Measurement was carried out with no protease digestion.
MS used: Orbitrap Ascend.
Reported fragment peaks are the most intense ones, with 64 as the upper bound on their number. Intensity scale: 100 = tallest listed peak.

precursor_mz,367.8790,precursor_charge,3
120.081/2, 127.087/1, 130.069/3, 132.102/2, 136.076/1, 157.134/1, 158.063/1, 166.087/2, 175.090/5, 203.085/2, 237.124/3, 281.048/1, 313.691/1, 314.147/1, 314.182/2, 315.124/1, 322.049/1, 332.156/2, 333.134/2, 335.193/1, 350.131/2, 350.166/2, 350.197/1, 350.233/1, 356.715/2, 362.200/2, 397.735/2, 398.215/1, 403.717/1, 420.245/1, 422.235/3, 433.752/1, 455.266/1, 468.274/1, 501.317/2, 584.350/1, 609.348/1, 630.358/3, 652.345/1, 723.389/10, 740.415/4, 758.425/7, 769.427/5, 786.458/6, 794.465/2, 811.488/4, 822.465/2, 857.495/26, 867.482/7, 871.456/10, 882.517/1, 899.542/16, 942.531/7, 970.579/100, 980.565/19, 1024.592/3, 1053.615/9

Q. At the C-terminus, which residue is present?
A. L/I, leucine or isoleucine.

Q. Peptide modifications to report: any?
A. None to report.

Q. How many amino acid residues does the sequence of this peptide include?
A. It contains 9 residues.

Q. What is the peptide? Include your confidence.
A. MALRERNVL (prob. 99%)

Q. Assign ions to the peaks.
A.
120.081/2 ?, 127.087/1 ?, 130.069/3 ?, 132.102/2 y(1), 136.076/1 ?, 157.134/1 ?, 158.063/1 ?, 166.087/2 ?, 175.090/5 a(2), 203.085/2 b(2), 237.124/3 ?, 281.048/1 ?, 313.691/1 ?, 314.147/1 ?, 314.182/2 ?, 315.124/1 ?, 322.049/1 ?, 332.156/2 ?, 333.134/2 ?, 335.193/1 ?, 350.131/2 ?, 350.166/2 ?, 350.197/1 ?, 350.233/1 ?, 356.715/2 ?, 362.200/2 precursor-NH3+++, 397.735/2 ?, 398.215/1 ?, 403.717/1 ?, 420.245/1 ?, 422.235/3 ?, 433.752/1 ?, 455.266/1 ?, 468.274/1 ?, 501.317/2 y(4), 584.350/1 ?, 609.348/1 ?, 630.358/3 y(5), 652.345/1 ?, 723.389/10 ?, 740.415/4 ?, 758.425/7 ?, 769.427/5 y(6)-NH3, 786.458/6 y(6), 794.465/2 ?, 811.488/4 ?, 822.465/2 ?, 857.495/26 ?, 867.482/7 ?, 871.456/10 b(7), 882.517/1 y(7)-NH3, 899.542/16 y(7), 942.531/7 ?, 970.579/100 y(8), 980.565/19 ?, 1024.592/3 ?, 1053.615/9 ?

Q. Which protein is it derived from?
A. Protein ENL (MLLT1, Q03111), residues 507 to 515.

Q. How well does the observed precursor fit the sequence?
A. m/z calculated: 367.8781. Resulting error: +2.5 ppm.